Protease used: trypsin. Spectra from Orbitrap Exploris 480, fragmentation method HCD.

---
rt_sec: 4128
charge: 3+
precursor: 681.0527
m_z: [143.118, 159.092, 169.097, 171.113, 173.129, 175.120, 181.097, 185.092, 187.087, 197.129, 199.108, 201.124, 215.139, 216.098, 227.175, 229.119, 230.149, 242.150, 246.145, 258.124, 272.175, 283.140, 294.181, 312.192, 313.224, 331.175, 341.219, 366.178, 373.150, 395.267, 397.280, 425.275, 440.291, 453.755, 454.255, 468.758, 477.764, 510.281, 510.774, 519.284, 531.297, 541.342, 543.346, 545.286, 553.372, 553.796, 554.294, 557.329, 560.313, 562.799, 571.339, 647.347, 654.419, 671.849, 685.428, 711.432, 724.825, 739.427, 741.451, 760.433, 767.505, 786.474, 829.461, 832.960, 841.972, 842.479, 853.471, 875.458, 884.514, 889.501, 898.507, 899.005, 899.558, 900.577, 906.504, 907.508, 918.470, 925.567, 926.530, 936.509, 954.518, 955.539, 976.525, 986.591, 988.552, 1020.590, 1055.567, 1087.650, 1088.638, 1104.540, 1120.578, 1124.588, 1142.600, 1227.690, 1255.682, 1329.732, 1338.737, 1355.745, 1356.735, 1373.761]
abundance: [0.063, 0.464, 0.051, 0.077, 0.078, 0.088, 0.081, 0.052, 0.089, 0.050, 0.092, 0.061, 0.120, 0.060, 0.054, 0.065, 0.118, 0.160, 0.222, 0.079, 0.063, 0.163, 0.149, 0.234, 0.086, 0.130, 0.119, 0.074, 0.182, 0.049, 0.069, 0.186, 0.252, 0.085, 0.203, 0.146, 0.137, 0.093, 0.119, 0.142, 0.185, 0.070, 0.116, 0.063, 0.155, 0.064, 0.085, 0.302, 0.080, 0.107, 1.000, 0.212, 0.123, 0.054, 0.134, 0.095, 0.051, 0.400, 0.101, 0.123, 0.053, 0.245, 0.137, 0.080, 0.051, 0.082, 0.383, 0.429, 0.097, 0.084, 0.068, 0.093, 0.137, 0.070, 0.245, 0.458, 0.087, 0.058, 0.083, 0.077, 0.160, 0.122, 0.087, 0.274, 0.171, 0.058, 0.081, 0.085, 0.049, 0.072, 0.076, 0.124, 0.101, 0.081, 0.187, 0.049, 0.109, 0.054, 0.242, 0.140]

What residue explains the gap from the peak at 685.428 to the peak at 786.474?
The residue mass of threonine (T) is 101.048, which matches the gap of 101.046.

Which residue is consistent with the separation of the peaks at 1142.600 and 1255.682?
Delta = 113.082; match: leucine or isoleucine (L/I) (residue mass 113.084).

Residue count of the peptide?
Residues: 19.

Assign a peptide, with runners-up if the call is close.
RLGLMPANTTSLTKPTLIN
Est. probability: 99%

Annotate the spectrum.
143.118	internal LG-CO
169.097	internal PA
171.113	internal LG
173.129	internal SL-CO
181.097	internal PT-H2O
197.129	internal LT-H2O
199.108	internal PT
201.124	internal SL
215.139	internal LT
216.098	internal NT
227.175	internal LI
229.119	y(2)-NH3
230.149	internal TK
246.145	y(2)
283.140	internal PAN
294.181	internal PTL-H2O
312.192	internal PTL
341.219	y(3)-H2O
425.275	internal PTLI
468.758	b(9)-H2O^2
477.764	b(9)^2
519.284	b(10)-H2O^2
543.346	a(5)
557.329	y(5)
562.799	b(11)-H2O^2
571.339	b(5)
685.428	y(6)
711.432	a(7)
739.427	b(7)
786.474	y(7)
832.960	b(16)-H2O^2
841.972	b(16)^2
842.479	b(16)^2 isotope
853.471	b(8)
889.501	b(17)-H2O^2
898.507	b(17)^2
899.005	b(17)^2 isotope
899.558	y(8)
926.530	a(9)
936.509	b(9)-H2O
954.518	b(9)
986.591	y(9)
1055.567	b(10)
1124.588	b(11)-H2O
1142.600	b(11)
1227.690	a(12)
1255.682	b(12)
1355.745	y(13)-H2O
1356.735	b(13)
1373.761	y(13)
Likely interfering peptide: ELGSFGQIPGMVK/2 at m/z 681.86, with y(5) 531.297, y(8) 829.461, y(9) 976.525, y(11) 1120.578